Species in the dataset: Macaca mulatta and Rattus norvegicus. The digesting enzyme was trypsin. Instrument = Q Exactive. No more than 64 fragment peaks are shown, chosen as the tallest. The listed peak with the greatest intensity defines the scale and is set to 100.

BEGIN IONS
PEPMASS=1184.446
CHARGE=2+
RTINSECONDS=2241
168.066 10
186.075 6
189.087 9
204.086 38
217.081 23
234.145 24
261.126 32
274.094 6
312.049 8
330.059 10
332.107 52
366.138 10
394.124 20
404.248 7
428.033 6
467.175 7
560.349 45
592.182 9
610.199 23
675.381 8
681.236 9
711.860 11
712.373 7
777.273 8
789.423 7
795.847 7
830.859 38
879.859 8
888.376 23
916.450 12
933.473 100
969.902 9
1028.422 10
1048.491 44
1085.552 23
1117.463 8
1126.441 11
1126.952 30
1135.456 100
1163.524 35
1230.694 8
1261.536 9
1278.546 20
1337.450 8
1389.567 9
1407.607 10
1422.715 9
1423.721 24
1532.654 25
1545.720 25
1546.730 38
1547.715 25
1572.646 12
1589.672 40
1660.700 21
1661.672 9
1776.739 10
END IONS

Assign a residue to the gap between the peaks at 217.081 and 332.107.
The spacing comes out at 115.026. That corresponds to aspartate (D), residue mass 115.027.

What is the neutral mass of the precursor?
Subtract 1.00728 from the m/z and multiply the result by 2: 2366.877 Da.

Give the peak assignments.
y2 = 234.145, y4 = 404.248, y5 = 560.349, y6 = 675.381, y7 = 789.423, y9 = 933.473, y10 = 1048.491, y11 = 1163.524, y12 = 1278.546, y17++ = 879.859, b2 = 217.081, b3 = 332.107, b5 = 610.199, b6 = 681.236, y9-NH3 = 916.450, y12-NH3 = 1261.536, y13-NH3 = 1389.567, y15-H3PO4 = 1532.654, y16-H3PO4 = 1589.672, y17-H3PO4 = 1660.700, y17-H3PO4++ = 830.859, y18-H3PO4++ = 888.376, y19-H3PO4++ = 969.902, b5-H2O = 592.182, b8-H2O = 777.273, b13-H3PO4 = 1337.450, a2 = 189.087, parent-H3PO4++ = 1135.456, int. DYD = 394.124

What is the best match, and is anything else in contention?
SEDYDAGGS(+79.97)QDDDGSNDRGISK, confident, 99%